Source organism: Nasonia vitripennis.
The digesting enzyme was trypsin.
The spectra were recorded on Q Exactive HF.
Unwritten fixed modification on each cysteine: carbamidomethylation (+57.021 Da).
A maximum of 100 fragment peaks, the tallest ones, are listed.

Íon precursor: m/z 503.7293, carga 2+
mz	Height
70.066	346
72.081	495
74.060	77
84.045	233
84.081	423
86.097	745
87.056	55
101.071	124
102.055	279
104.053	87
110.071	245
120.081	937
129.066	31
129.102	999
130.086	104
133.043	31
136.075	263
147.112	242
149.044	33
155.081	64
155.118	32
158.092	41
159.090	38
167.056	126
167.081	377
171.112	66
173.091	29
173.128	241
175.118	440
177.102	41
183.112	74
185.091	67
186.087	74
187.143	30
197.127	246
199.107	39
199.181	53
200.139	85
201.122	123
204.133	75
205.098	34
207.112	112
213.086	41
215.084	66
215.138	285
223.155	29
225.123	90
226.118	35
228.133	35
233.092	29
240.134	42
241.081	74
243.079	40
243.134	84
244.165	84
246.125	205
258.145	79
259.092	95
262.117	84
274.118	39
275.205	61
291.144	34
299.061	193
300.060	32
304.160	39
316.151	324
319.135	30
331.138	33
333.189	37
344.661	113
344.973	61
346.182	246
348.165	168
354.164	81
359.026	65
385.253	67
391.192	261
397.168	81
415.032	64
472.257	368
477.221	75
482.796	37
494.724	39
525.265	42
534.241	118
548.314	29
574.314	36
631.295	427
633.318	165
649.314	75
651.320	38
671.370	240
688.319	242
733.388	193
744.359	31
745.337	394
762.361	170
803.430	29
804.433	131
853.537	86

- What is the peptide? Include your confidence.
  GGFGGPGMGGGR
Match confidence: very strong

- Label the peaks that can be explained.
  imm. F 120.081 | y1 175.118 | y7 631.295 | y9 745.337 | imm. P 70.066 | y7++ 316.151 | y4 346.182 | y8 688.319 | y6 534.241 | y8++ 344.661 | imm. M 104.053 | b3 262.117 | y5 477.221 | a2 87.056 | y1-NH3 158.092 | prec-H2O++ 494.724 | a4 291.144 | b4 319.135